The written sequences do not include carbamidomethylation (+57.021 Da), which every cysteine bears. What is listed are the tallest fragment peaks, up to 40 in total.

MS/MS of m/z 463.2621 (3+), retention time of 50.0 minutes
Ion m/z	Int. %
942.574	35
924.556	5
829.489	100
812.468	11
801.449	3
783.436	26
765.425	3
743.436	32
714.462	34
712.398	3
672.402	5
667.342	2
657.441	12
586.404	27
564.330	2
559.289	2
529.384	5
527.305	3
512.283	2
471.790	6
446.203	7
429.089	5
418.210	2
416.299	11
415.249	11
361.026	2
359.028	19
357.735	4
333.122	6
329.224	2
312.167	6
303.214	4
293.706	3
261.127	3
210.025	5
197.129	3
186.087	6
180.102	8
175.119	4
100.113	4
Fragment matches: y1+ 175.119, y2+ 303.214, y3+ 416.299, y4+ 529.384, y5+ 586.404, y5++ 293.706, y6+ 657.441, y6++ 329.224, y7+ 714.462, y7++ 357.735, y8+ 829.489, y8++ 415.249, y9+ 942.574, y9++ 471.790, y11++ 564.330, b2+ 261.127, b4+ 446.203, b5+ 559.289, y8-NH3+ 812.468, y10-NH3++ 527.305, b2-CH4SO+ 197.129, b7-CH4SO+ 667.342, a4+ 418.210, internal-GQ 186.087, internal-M[+15.9949]GQ 333.122
Proposed sequence: IM[+15.9949]GQIN[+0.9840]GAGLIKR, probability 99%
Mods: oxidation on M2 and deamidation on N6
Molecular formula: C59H106N18O18S
Error: -0.6 ppm
Share of listed intensity explained: 70%
Protein: Long-chain-fatty-acid--CoA ligase (CHLRE_13g566650v5, A0A2K3CZB0)
Taxon: Chlamydomonas reinhardtii
Measured neutral mass: 1386.764 Da

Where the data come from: The sample was taken from Chlamydomonas reinhardtii. Experimental condition: material: isolated lipid droplets; treatment: nitrogen starvation; genotype: wild type. The protein sample was treated with trypsin for digestion. Acquisition was done on Q Exactive HF.